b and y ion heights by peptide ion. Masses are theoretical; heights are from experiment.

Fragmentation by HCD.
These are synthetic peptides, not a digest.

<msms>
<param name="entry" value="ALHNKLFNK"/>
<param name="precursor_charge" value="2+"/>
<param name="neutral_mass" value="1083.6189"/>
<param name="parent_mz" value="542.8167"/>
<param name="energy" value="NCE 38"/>
<mz_values>147.11 185.13 261.16 322.19 325.21 339.21 408.22 412.74 436.23 450.76 469.76 507.30 521.31 564.33 649.40 677.41 763.45 824.48 900.51 938.52</mz_values>
<intensity_values>0.800 0.140 0.900 0.920 0.050 0.120 0.620 0.040 0.360 1.000 0.040 0.100 0.470 0.250 0.450 0.220 0.750 0.150 0.340 0.050</intensity_values>
<assignment>"y1" "b2" "y2" "b3" "y5 2+" "b6 2+" "y3" "b7 2+" "b4" "y7 2+" "b8 2+" "y8 2+" "y4" "b5" "y5" "b6" "y6" "b7" "y7" "b8"</assignment>
</msms>

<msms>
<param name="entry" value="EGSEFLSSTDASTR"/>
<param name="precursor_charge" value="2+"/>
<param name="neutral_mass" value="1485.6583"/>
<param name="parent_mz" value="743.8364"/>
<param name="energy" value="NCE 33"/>
<mz_values>175.12 187.07 274.10 276.17 363.20 403.15 434.24 549.26 550.21 650.31 663.30 737.34 824.37 937.46 1084.53 1213.57 1300.60</mz_values>
<intensity_values>0.050 0.030 0.070 0.020 0.050 0.060 0.210 0.070 0.040 0.110 0.010 0.300 1.000 0.510 0.280 0.050 0.010</intensity_values>
<assignment>"y1" "b2" "b3" "y2" "y3" "b4" "y4" "y5" "b5" "y6" "b6" "y7" "y8" "y9" "y10" "y11" "y12"</assignment>
</msms>

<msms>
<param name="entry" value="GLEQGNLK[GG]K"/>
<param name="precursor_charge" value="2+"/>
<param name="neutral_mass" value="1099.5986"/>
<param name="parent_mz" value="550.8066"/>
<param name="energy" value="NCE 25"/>
<mz_values>147.11 171.11 300.16 389.25 401.23 428.21 465.75 522.30 616.38 673.40 801.46 930.50</mz_values>
<intensity_values>0.260 0.750 0.220 0.200 0.150 0.160 0.550 0.320 0.170 1.000 0.660 0.800</intensity_values>
<assignment>"y1" "b2" "b3" "y2" "y6 2+" "b4" "y7 2+" "y8 2+" "y4" "y5" "y6" "y7"</assignment>
</msms>

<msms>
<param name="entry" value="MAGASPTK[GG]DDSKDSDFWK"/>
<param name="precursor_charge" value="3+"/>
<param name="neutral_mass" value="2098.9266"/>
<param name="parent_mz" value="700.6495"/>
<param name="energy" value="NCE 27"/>
<mz_values>147.11 203.08 260.11 331.14 333.19 418.18 480.26 506.74 564.25 595.29 682.32 742.84 793.36 797.35 841.89 885.40 920.92 925.44 949.43 984.95 1012.47 1088.47 1127.50 1242.53 1484.67</mz_values>
<intensity_values>0.070 0.250 0.180 0.060 0.060 0.040 0.100 0.090 0.020 0.020 0.090 0.050 0.080 0.060 1.000 0.690 0.110 0.030 0.850 0.480 0.060 0.040 0.050 0.060 0.020</intensity_values>
<assignment>"y1" "b2" "b3" "b4" "y2" "b5" "y3" "y8 2+" "y9 2+" "y4" "y5" "y11 2+" "y12 2+" "y6" "y13 2+" "y14 2+" "y15 2+" "y7" "y16 2+" "y17 2+" "y8" "b10" "y9" "y10" "y11"</assignment>
</msms>

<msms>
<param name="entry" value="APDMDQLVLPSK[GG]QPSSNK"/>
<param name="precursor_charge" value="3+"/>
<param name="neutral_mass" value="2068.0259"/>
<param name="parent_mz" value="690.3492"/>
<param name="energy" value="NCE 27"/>
<mz_values>147.11 169.10 261.16 284.12 348.19 495.25 532.27 543.78 600.32 658.25 660.33 771.33 870.40 902.47 983.49 989.50 999.50 1086.55 1199.64</mz_values>
<intensity_values>0.130 0.060 0.090 0.080 0.050 0.040 0.390 1.000 0.240 0.120 0.070 0.360 0.430 0.120 0.190 0.160 0.070 0.810 0.190</intensity_values>
<assignment>"y1" "b2" "y2" "b3" "y3" "y8 2+" "y5" "y9 2+" "y10 2+" "b6" "y6" "b7" "b8" "y7" "b9" "y8" "y17 2+" "y9" "y10"</assignment>
</msms>

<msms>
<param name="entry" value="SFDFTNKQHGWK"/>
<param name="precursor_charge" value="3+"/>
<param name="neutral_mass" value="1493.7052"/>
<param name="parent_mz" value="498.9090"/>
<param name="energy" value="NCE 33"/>
<mz_values>147.11 235.11 264.14 333.19 350.13 390.21 392.22 449.24 499.76 527.27 573.30 630.81 655.33 704.34 783.43 897.47 998.52</mz_values>
<intensity_values>0.240 0.930 0.020 0.150 0.180 0.300 0.050 0.140 0.420 0.260 0.480 1.000 0.130 0.120 0.110 0.150 0.120</intensity_values>
<assignment>"y1" "b2" "y4 2+" "y2" "b3" "y3" "y6 2+" "y7 2+" "y8 2+" "y4" "y9 2+" "y10 2+" "y5" "y11 2+" "y6" "y7" "y8"</assignment>
</msms>